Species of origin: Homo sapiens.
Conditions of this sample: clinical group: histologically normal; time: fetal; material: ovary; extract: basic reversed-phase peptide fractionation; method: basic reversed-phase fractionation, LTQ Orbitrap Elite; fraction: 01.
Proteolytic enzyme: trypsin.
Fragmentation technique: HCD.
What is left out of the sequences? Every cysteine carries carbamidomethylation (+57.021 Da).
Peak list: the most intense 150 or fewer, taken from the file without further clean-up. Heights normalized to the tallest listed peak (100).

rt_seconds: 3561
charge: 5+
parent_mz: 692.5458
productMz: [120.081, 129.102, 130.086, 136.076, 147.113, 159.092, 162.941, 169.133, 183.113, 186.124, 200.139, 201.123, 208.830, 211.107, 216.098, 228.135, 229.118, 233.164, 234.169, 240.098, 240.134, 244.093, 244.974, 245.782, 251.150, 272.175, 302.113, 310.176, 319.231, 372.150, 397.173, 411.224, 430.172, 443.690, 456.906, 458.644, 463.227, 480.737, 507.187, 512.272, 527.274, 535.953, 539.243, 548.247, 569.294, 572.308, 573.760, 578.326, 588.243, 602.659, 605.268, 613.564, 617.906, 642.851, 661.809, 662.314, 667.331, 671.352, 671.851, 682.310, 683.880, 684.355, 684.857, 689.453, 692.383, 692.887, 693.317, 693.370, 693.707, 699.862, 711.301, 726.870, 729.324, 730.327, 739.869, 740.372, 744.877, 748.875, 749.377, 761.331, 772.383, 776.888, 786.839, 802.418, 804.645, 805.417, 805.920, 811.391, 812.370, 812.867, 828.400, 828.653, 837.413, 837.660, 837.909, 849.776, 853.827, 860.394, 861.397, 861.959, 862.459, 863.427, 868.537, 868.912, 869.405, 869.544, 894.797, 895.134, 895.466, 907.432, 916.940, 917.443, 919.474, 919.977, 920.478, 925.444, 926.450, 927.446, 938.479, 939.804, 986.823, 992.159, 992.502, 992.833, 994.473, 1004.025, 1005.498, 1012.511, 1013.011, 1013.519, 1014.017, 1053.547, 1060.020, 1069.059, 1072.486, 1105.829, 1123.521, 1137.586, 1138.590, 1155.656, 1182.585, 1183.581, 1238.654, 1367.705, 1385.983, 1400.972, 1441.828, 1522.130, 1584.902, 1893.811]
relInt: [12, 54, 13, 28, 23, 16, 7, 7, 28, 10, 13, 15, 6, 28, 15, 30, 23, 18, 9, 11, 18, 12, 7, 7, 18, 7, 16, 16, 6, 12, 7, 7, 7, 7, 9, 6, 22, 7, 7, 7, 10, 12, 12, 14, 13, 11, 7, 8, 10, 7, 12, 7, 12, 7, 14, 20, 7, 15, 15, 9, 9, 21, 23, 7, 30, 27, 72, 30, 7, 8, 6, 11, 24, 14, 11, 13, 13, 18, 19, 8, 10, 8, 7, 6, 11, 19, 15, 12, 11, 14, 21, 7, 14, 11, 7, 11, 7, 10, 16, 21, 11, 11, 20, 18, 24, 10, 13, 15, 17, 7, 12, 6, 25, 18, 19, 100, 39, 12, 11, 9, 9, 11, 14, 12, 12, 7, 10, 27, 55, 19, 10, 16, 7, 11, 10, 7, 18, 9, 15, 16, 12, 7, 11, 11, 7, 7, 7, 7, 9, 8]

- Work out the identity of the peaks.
  y1: 147.113
y2: 310.176
y3: 411.224
y4: 512.272
y5: 569.294
y6: 729.324
y7: 828.400
y8: 925.444
y8^2: 463.227
y9: 1053.547
y9^2: 527.274
y10: 1182.585
y12: 1367.705
y12^2: 684.355
y13^2: 748.875
y14^2: 805.417
y15^2: 861.959
y16^2: 919.474
y17^2: 1012.511
y18^2: 1069.059
y19^2: 1137.586
y23^3: 894.797
y25^3: 992.159
b2: 228.135
b11^2: 661.809
b13^2: 811.391
b14^2: 868.912
y1-18: 129.102
y1-17: 130.086
y8-18: 907.432
y13-18^2: 739.869
b2-17: 211.107
b14-17^2: 860.394
b15-17^2: 916.940
a2: 200.139
int SI-18: 183.113
int GK: 186.124
int SI: 201.123
int NE-28: 216.098
int DL: 229.118
int NE: 244.093
int IH: 251.150
int WD: 302.113
int NEQ: 372.150
int YEH: 430.172
immonium Y: 136.076
immonium W: 159.092
b11^2 M+1: 662.314
y12^2 M+1: 684.857
y6 M+1: 730.327
y13-18^2 M+1: 740.372
y13^2 M+1: 749.377
y14^2 M+1: 805.920
y15^2 M+1: 862.459
y23^3 M+1: 895.134
y23^3 M+2: 895.466
b15-17^2 M+1: 917.443
y16^2 M+1: 919.977
y16^2 M+2: 920.478
y8 M+1: 926.450
y8 M+2: 927.446
y25^3 M+1: 992.502
y25^3 M+2: 992.833
y17^2 M+1: 1013.011
y17^2 M+2: 1013.519
y17^2 M+3: 1014.017
y10 M+1: 1183.581

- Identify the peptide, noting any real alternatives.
  LNEQYEHASIHLWDLLEGKEKPVCGTTYK - 99%

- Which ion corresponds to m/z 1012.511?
  The signal at m/z 1012.511 corresponds to y17^2, namely the last 17 residues (WDLLEGKEKPVCGTTYK), charge 2+.